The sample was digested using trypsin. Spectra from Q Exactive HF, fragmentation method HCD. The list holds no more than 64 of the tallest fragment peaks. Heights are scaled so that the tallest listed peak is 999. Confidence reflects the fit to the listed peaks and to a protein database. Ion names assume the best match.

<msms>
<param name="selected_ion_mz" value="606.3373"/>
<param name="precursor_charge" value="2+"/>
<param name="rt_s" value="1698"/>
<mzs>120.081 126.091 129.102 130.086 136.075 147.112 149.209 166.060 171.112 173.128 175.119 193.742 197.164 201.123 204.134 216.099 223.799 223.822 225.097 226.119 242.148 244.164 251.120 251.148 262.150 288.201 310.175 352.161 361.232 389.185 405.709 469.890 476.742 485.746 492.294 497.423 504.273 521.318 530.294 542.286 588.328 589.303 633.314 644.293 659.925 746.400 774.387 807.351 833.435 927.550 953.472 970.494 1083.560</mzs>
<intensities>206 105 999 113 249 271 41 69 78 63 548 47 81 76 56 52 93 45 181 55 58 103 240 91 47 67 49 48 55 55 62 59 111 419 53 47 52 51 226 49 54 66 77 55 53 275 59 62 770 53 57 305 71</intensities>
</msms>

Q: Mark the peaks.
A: 175.119 y1 +R, 262.150 y2 +S, 504.273 y4 +EL, 633.314 y5 +E, 746.400 y6 +L, 833.435 y7 +S, 970.494 y8 +H, 485.746 y8++, 1083.560 y9 +I, 542.286 y9++, 953.472 y8-NH3, 476.742 y8-H2O++, 361.232 b3-H2O

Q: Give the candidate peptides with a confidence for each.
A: KIHSLEELSR
Reliability: 99%
Other contenders: -

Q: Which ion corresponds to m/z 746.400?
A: That's y6 at m/z 746.400, in other words the last 6 residues (LEELSR), charge 1+.

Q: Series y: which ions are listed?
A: y1, y2, y4, y5, y6, y7, y8 and y9.

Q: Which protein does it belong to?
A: UDP-N-acetylglucosamine transferase subunit ALG14 (Alg14, Q9D081), residues 80 to 89.

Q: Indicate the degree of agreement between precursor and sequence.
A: The calculated value is m/z 606.3408, and the resulting error is -5.7 ppm.